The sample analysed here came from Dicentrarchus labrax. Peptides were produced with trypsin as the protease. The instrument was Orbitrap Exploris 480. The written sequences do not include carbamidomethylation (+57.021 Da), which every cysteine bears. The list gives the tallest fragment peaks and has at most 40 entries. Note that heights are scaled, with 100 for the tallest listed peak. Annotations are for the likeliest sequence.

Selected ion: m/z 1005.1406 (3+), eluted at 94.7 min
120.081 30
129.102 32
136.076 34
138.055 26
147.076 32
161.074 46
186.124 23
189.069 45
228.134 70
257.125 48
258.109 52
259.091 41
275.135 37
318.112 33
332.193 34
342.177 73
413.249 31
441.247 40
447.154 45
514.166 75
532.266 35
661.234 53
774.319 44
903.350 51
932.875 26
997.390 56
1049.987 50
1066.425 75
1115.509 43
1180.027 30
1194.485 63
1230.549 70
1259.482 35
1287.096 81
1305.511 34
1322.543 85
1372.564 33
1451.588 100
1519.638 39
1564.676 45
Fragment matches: 332.19 [y3 +GQK], 532.27 [y5 +AE], 1049.99 [y20^2], 1115.51 [y21^2 +M], 1180.03 [y22^2 +E], 1230.55 [y23^2 +T], 1287.10 [y24^2 +L], 228.13 [b2 +LN], 342.18 [b3 +N], 441.25 [b4 +V], 129.10 [y1-18], 413.25 [a4], 258.11 [int AEG], 318.11 [int EMG], 120.08 [imm. F]
Proposed sequence: LNNVLTEMGMTDMFGDRADLSGIAEGQK
Match confidence: good, 90%
Calculated monoisotopic mass: 3012.3991 Da
Precursor mass error: +0.3 ppm
Matched intensity: 37%
Cleavages seen: 9 of 27
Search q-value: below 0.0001
Protein's organism: Dicentrarchus labrax
Neutral mass: 3012.400 Da
Order taken from the database: L1-N2, G9-I23, A24-E25, G26-K28